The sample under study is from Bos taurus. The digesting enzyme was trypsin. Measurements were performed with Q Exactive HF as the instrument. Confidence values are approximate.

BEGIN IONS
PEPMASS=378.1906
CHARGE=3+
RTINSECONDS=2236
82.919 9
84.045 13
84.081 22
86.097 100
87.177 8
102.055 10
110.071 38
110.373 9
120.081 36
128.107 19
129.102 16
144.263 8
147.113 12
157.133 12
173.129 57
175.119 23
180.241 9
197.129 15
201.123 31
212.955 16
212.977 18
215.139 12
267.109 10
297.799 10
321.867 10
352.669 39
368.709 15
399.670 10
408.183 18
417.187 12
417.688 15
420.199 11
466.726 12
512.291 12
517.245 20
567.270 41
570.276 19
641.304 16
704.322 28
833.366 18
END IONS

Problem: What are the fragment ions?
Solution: a(2) (173.129), y(4) (567.270), y(5)++ (352.669), immonium H (110.071), immonium F (120.081), b(2) (201.123), y(5) (704.322), y(1) (175.119), y(8)++ (517.245), y(6)-H2O++ (408.183), y(6) (833.366), immonium E-H2O (84.045), y(7)++ (466.726), y(6)++ (417.187), y(3) (420.199), int EH (267.109), immonium E (102.055)

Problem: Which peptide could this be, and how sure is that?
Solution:
  VTVEHFMNR | confident